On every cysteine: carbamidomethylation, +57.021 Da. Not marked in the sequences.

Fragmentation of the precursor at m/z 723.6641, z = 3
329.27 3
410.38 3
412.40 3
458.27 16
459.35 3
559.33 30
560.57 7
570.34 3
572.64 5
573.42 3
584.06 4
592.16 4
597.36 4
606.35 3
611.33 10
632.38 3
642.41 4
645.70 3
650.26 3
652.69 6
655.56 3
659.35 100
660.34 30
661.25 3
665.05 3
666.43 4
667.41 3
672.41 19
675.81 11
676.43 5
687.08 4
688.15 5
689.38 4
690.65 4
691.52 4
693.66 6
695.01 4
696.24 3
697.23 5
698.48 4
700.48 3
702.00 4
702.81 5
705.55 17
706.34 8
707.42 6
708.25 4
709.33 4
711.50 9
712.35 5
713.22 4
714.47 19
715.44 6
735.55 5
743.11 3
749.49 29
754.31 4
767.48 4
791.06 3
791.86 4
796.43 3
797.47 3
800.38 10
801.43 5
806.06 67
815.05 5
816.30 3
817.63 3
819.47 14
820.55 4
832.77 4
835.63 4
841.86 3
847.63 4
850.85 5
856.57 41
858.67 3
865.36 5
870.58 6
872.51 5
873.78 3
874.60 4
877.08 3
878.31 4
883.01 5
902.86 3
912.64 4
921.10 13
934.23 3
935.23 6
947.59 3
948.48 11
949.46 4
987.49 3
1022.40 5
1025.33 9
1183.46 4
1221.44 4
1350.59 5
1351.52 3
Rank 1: SQITCQM(ox)CPVEFITPGER (confident)
Modifications: oxidation on M7
Calculated monoisotopic mass: 2167.9700 Da
Error: +0.2 ppm
Intensity explained: 38%
Backbone bonds with an ion: 8 of 17
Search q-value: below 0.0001
Observed mass: 2167.970 Da
Marked peaks:
ion	m/z
b13++	806.06
b14++	856.57
y5	559.33
b12++	749.49
y6	672.41
y4	458.27
y7	819.47
y15++	921.10
y8	948.48
b11++	675.81
b10++	611.33
b8	1025.33
b11	1350.59
b7	865.36
b10	1221.44
y8 M+1	949.46
y7 M+1	820.55
b3	329.27
y4 M+1	459.35
b11 M+1	1351.52

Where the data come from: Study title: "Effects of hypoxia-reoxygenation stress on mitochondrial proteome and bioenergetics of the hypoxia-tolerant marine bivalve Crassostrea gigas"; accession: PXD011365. The sample originates from Magallana gigas. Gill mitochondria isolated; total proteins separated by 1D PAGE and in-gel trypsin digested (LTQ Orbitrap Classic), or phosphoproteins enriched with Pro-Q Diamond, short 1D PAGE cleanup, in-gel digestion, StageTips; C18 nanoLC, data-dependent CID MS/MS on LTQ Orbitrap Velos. Experimental condition: material: gill mitochondria; extract: phosphoprotein-enriched mitochondrial proteins. Digestion enzyme: trypsin. Fragment tolerance: 0.5 m/z.